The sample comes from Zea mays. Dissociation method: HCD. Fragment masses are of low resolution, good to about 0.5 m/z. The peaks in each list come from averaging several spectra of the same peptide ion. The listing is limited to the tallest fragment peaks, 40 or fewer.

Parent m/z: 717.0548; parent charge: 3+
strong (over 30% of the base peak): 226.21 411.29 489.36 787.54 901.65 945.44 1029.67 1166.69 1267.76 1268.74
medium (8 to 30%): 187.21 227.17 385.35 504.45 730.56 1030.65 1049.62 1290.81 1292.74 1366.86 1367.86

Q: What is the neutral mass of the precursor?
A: 2148.143 Da, from (m/z − 1.00728) × 3.

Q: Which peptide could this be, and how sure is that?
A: ELQLDALVTHELGLQDINK
Certainty: firm
Alternatives: none

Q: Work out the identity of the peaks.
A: {"489.36": "y4", "730.56": "y6 +LQ", "787.54": "y7 +G", "1029.67": "y9 +EL", "1166.69": "y10 +H", "1267.76": "y11 +T", "1366.86": "y12 +V", "945.44": "b17 2+", "385.35": "y7-H2O 2+", "1030.65": "y9 13C", "1268.74": "y11 13C", "1367.86": "y12 13C"}

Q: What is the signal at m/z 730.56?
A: You are looking at y6 at m/z 730.56, which corresponds to the last 6 residues (LQDINK), charge 1+.

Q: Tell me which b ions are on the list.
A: b17.

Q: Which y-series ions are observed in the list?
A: y4, y6, y7, y9, y10, y11 and y12.